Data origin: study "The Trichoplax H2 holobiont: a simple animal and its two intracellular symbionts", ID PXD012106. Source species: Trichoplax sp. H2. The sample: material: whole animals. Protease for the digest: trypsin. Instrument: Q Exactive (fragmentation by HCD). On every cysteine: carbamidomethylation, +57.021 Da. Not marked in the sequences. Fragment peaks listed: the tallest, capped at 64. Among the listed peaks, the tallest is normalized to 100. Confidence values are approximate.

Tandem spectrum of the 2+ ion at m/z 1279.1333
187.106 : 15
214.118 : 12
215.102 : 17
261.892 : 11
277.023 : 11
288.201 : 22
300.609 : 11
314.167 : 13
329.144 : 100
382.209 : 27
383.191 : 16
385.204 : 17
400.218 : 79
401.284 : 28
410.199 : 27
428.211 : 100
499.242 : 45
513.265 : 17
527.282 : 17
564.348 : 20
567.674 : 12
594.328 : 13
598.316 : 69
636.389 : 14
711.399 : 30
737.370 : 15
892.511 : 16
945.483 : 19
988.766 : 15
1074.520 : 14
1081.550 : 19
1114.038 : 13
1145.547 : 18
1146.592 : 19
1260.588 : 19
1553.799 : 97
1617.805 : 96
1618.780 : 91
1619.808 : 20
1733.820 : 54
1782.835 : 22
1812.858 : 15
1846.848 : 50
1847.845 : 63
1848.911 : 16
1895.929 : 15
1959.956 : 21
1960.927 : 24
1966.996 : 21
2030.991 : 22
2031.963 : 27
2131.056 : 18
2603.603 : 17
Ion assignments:
y2 +LR 288.201
y3 +L 401.284
y4 +Y 564.348
y7 +YM[+15.9949]A 945.483
y8 +E 1074.520
y9 +A 1145.547
y10 +D 1260.588
y13 +PFL 1617.805
y15 +ND 1846.848
y16 +L 1959.956
y17 +A 2030.991
b3 +GGV 214.118
b4 +D 329.144
b5 +V 428.211
b6 +V 527.282
b7 +A 598.316
b8 +L 711.399
y13-CH4SO 1553.799
b5-H2O 410.199
a5 400.218
int(VD-CO) 187.106
int(VD) 215.102
int(VDV) 314.167
int(DVVA) 385.204
y15 isotope 1847.845
Assignment: GGVDVVALNDPFLDAEYM[+15.9949]AYLLR
Confidence: 99%
Other possibilities: nothing close
Modifications: oxidation on M18
Monoisotopic mass: 2556.2570 Da
Mass error: -1.9 ppm
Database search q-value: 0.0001
Source protein: Glyceraldehyde-3-phosphate dehydrogenase (TRIADDRAFT_64020, B3RZS0)
Protein positions: 24-46
Order not fixed by the main ion series: G1-V3, N9-D10, P11-L13, Y17-A19, L22-R23